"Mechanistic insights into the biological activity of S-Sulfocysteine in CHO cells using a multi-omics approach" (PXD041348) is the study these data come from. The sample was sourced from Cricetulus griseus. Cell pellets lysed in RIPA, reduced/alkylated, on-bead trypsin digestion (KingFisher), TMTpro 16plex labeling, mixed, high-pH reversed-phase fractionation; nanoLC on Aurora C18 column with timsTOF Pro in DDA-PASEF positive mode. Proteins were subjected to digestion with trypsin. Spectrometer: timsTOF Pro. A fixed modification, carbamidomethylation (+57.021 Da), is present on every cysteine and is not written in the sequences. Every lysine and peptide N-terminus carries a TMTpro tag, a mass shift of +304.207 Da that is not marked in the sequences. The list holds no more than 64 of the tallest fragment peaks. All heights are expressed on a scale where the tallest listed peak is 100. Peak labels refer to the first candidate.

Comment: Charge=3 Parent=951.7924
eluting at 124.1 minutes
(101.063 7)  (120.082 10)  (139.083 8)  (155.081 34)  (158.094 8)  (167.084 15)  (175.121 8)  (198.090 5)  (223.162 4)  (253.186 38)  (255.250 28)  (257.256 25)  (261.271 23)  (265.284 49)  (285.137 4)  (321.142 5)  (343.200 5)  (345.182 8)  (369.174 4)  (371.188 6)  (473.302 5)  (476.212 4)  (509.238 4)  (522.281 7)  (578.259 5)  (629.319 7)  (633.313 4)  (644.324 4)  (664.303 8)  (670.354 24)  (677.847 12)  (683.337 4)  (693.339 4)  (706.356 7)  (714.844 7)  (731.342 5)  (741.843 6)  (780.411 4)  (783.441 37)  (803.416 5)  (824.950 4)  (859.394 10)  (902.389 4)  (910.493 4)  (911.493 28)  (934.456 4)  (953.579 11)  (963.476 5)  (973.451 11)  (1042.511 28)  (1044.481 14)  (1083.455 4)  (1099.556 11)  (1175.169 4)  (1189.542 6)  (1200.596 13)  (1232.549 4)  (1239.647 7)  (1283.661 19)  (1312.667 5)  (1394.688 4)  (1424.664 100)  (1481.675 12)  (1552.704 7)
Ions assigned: 175.121 y1+ +R, 731.342 y7+, 859.394 y9+ +GA, 973.451 y11+ +GG, 1044.481 y12+ +A, 664.303 y15++ +PGE, 1424.664 y16+ +P, 1481.675 y17+ +G, 1552.704 y18+ +A, 670.354 b3+ +SMF, 783.441 b4+ +L, 911.493 b5+ +Q, 1099.556 b7+ +MG, 1200.596 b8+ +T, 158.094 y1-NH3+, 578.259 y13-H2O++, 1283.661 b9-H2O+, 155.081 int. GP, 369.174 int. AEAP, 120.082 imm. F
Proposed peptides:
1. SMFLQMGTTAGPPGEAGGGAGMAEAPR, probability 99%
Elemental formula: C114[13C]7H194N32[15N]2O39S3; Calculated monoisotopic mass: 2852.3580 Da; Error: -0.9 ppm; Share of listed intensity explained: 48%; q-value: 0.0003; Measured neutral mass: 2852.355 Da; Order taken from the database: S1-F3, M6-G7, P13-E15, G19-A20, G21-P26